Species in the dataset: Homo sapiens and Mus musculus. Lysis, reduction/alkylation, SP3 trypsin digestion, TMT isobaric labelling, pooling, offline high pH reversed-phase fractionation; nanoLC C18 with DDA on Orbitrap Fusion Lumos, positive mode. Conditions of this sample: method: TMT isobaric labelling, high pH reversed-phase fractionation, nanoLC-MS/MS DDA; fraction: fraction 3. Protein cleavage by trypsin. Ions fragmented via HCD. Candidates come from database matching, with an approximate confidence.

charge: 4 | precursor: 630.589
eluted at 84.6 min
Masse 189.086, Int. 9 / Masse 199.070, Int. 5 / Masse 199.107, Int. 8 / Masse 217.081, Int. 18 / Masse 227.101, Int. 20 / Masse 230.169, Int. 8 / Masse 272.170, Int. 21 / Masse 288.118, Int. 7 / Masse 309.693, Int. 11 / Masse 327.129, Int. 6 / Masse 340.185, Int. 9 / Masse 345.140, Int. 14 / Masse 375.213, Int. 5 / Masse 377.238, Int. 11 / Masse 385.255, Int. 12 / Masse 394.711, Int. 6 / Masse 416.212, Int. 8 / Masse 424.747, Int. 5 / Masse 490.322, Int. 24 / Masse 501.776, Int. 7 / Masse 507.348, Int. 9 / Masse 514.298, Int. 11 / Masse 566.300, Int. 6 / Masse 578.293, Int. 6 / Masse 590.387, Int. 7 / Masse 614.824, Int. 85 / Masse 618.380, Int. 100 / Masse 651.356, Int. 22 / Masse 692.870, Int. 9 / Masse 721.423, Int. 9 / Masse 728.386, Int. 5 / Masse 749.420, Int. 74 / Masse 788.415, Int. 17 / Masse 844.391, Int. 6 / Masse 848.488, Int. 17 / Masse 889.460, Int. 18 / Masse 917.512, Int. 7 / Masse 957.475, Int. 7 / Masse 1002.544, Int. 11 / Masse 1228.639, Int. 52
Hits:
  [+229.1629]-FLQMVSEAGVPELTHHEIPR - 0.99
Modifications: a TMT 6/10/11-plex tag on the N-terminus | Theoretical neutral mass: 2518.3205 Da | Share of listed intensity explained: 92% | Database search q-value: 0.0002 | Protein: ATP-dependent RNA helicase DDX51 (Ddx51, Q6P9R1) | Position in protein: 590-609 | Observed mass: 2518.327 Da | Residues whose order the peaks leave open: S6-E7, G9-V10, P19-R20
Peak identities:
Masse 189.086, Int. 9 int(SE-CO) / Masse 199.070, Int. 5 int(SE-H2O) / Masse 199.107, Int. 8 int(PE-CO) / Masse 217.081, Int. 18 int(SE) / Masse 227.101, Int. 20 int(PE) / Masse 230.169, Int. 8 tag ion / Masse 272.170, Int. 21 y2 / Masse 288.118, Int. 7 int(SEA) / Masse 309.693, Int. 11 ? / Masse 327.129, Int. 6 ? / Masse 340.185, Int. 9 int(PEL) / Masse 345.140, Int. 14 int(SEAG) / Masse 375.213, Int. 5 ? / Masse 377.238, Int. 11 b1 / Masse 385.255, Int. 12 y3 / Masse 394.711, Int. 6 y6++ / Masse 416.212, Int. 8 ? / Masse 424.747, Int. 5 ? / Masse 490.322, Int. 24 b2 / Masse 501.776, Int. 7 y8++ / Masse 507.348, Int. 9 ? / Masse 514.298, Int. 11 y4 / Masse 566.300, Int. 6 y9++ / Masse 578.293, Int. 6 int(PELTH) / Masse 590.387, Int. 7 a3 / Masse 614.824, Int. 85 y10++ / Masse 618.380, Int. 100 b3 / Masse 651.356, Int. 22 y5 / Masse 692.870, Int. 9 y12++ / Masse 721.423, Int. 9 a4 / Masse 728.386, Int. 5 y13++ / Masse 749.420, Int. 74 b4 / Masse 788.415, Int. 17 y6 / Masse 844.391, Int. 6 ? / Masse 848.488, Int. 17 b5 / Masse 889.460, Int. 18 y7 / Masse 917.512, Int. 7 b6-H2O / Masse 957.475, Int. 7 ? / Masse 1002.544, Int. 11 y8 / Masse 1228.639, Int. 52 y10